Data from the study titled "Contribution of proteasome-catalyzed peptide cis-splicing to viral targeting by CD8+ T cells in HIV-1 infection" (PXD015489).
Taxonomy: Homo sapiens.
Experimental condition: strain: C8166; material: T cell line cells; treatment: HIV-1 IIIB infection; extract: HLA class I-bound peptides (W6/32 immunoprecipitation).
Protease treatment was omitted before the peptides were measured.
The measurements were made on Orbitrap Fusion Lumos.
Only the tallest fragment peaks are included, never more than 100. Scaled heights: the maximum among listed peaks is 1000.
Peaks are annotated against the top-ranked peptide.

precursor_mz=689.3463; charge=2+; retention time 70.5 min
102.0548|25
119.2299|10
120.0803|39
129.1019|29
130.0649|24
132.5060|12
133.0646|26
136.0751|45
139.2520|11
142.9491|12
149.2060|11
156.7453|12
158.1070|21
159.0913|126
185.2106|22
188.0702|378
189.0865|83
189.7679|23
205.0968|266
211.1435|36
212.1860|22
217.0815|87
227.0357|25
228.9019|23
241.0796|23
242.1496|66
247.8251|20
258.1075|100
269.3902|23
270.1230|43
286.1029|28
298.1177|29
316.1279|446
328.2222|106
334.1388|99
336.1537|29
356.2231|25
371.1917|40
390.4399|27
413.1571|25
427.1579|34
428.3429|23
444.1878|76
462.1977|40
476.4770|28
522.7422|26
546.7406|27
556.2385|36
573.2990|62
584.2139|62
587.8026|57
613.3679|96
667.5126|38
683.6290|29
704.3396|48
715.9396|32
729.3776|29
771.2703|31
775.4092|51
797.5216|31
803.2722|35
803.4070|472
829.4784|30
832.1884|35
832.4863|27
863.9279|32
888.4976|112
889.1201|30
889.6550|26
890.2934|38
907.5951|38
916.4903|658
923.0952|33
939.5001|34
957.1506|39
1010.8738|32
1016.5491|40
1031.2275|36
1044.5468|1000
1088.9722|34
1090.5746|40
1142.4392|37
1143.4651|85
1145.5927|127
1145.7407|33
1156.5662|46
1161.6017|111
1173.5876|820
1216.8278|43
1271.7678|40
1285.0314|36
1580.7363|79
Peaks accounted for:
y1 +W: 205.0968
y2 +E: 334.1388
y3 +Q: 462.1977
y9: 1161.6017
b2 +SE: 217.0815
b5 +SLR: 573.2990
b6 +M: 704.3396
b7 +V: 803.4070
b8 +L: 916.4903
b9 +Q: 1044.5468
b10 +E: 1173.5876
y2-18: 316.1279
y3-18: 444.1878
b3-18: 286.1029
b10-17: 1156.5662
a2: 189.0865
a7: 775.4092
a8: 888.4976
a9: 1016.5491
a10: 1145.5927
int(LQ): 242.1496
int(QE): 258.1075
int(LQE): 371.1917
E immonium: 102.0548
W immonium: 159.0913
Suggested sequence: SESLRMVLQEW, near certain, 99%
Modified residues: none
Precursor mass error: +1.6 ppm
Backbone bonds with an ion: 7 of 10
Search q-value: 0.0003
Residues the ladder does not order: S1-E2, S3-R5